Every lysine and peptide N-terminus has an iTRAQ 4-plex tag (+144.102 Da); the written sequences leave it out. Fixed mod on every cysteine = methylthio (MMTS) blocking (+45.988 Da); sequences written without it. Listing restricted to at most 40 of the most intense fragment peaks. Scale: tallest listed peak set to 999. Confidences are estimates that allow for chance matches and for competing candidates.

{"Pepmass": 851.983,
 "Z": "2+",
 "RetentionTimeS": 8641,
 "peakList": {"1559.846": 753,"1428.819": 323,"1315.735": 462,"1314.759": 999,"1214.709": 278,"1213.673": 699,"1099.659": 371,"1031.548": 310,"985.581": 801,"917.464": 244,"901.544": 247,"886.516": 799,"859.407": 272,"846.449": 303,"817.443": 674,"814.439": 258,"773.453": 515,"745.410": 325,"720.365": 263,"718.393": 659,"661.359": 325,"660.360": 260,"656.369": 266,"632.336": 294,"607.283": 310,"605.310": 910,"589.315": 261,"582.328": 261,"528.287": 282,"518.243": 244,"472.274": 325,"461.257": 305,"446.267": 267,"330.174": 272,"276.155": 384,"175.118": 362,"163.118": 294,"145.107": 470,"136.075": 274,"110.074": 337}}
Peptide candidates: {"MLTDIVILAAGQGTR": 0.99}
Formula: C71[13C]3H131N20[15N]O22S | Calculated mass: 1701.9569 Da | Share of listed intensity explained: 38% | Bond coverage: 8 of 14 | Taxon: Acidithiobacillus ferrooxidans | Residues whose order the peaks leave open: I7-A9, A10-T14
Assigned peaks: 175.12: y1; 276.16: b1; 472.27: b3-H2O; 589.32: y6; 605.31: b4; 718.39: b5; 886.52: y9; 985.58: y10; 1213.67: y12; 1314.76: y13

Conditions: Biological source: Acidithiobacillus ferrooxidans ATCC 53993. The sample: strain: ATCC 53993; material: cells; itraq mix: control (114), adapted to 100 mM CdSO4 (115), 60 min shock in 75 mM CdSO4 (116). Proteolysis: trypsin. What were the spectra measured on? TripleTOF 5600.